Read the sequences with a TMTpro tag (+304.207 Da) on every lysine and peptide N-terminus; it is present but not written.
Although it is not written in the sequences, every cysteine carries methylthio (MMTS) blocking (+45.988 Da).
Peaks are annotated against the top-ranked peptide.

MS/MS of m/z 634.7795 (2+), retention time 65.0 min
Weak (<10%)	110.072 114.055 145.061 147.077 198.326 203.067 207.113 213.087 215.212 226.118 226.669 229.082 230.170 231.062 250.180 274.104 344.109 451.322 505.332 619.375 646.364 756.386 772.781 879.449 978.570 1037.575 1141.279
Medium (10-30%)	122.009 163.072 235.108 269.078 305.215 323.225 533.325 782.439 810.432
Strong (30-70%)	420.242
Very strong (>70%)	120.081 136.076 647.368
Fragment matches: y2 (163.072), b1 (420.242), b2 (533.325), b3 (647.368), b4 (810.432), y2-18 (145.061), a2 (505.332), a3 (619.375), a4 (782.439), FS-28 internal (207.113), FS internal (235.108), Imm-F (120.081), Imm-Y (136.076), intact tag (305.215)
Interpretation: DLNYCFSG
Probability: 95%
Precursor mass error: -7.4 ppm
Intensity explained: 73%
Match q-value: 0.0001
Order not fixed by the main ion series: C5-F6, S7-G8

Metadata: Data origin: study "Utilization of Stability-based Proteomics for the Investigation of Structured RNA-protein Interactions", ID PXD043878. The sample under study is from Homo sapiens. Conditions of this sample: strain: LNCaP; material: nuclear lysate. Cleaved with trypsin. Fragmentation: HCD; instrument: Orbitrap Exploris 480.